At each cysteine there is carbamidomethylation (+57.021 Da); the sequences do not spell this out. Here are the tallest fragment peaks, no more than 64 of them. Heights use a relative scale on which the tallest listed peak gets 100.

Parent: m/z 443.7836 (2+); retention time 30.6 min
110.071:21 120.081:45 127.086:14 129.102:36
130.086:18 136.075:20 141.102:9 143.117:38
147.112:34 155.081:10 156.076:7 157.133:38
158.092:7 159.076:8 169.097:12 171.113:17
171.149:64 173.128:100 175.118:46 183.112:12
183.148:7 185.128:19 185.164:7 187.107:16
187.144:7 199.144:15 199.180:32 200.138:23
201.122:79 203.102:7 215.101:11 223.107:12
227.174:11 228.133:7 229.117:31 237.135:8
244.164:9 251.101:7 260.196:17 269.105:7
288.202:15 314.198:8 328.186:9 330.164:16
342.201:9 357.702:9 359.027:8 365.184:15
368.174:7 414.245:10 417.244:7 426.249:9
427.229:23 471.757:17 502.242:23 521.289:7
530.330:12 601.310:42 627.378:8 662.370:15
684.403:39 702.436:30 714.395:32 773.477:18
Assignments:
y1 147.11
y2 260.20
y6 702.44
y7 773.48
b2 185.13
y1-H2O 129.10
y1-NH3 130.09
a2 157.13
a3 244.16
Rank 1: LASELLLK
Chance of being right: 90%
Formula: C41H75N9O12
Monoisotopic mass: 885.5535 Da
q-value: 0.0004
Source protein: Long chain base biosynthesis protein 1 (LCB1, Q94IB8)
Residues: 474-481
Species: Arabidopsis thaliana
Order not shown by the fragments: S3-L6

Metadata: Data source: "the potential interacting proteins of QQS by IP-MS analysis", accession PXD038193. The sample analysed here came from Arabidopsis thaliana. The sample: material: anthers; time: flower stage 12-15; genotype: wild type; extract: anti-FLAG immunoprecipitation. Protein cleavage by trypsin. Run on LTQ, fragmented with HCD.